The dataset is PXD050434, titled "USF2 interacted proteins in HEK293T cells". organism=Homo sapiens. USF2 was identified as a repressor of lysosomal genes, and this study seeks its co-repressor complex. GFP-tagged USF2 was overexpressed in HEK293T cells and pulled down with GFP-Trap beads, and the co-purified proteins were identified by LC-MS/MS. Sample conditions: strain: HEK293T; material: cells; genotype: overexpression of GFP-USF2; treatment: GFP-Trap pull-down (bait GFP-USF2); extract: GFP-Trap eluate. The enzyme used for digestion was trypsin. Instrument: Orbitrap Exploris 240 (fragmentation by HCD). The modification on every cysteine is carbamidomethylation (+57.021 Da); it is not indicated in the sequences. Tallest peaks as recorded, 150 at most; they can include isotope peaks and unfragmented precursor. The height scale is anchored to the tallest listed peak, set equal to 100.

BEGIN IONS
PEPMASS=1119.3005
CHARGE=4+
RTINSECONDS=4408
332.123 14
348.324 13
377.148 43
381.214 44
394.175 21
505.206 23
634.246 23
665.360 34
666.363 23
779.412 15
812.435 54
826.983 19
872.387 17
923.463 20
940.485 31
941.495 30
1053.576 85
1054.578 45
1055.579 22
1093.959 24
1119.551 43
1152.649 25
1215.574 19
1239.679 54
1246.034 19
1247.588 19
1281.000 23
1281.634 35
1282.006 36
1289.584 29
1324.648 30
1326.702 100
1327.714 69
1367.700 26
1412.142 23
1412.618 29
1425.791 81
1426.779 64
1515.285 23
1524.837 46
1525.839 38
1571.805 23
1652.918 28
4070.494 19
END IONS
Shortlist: {"DNFQETMEAMHIMGFSHEEILSMLKVVSSVLQFGNISFK": "good, 90%"}
Modifications: none
Theoretical neutral mass: 4473.1517 Da
Explained intensity: 67%
Protein: Myosin-10 (MYH10, P35580)
Protein positions: 324-362
Observed mass: 4473.173 Da
Assigned peaks:
381.21,y3
665.36,y6
812.44,y7
940.49,y8
1053.58,y9
1152.65,y10
1239.68,y11
1326.70,y12
1425.79,y13
1524.84,y14
1652.92,y15
826.98,y15 2+
1281.00,y34 3+
377.15,b3
505.21,b4
634.25,b5
1246.03,b21 2+
1289.58,b22 2+
923.46,y8-NH3
666.36,y6 isotope
941.50,y8 isotope
1054.58,y9 isotope
1055.58,y9 2nd isotope
1327.71,y12 isotope
1525.84,y14 isotope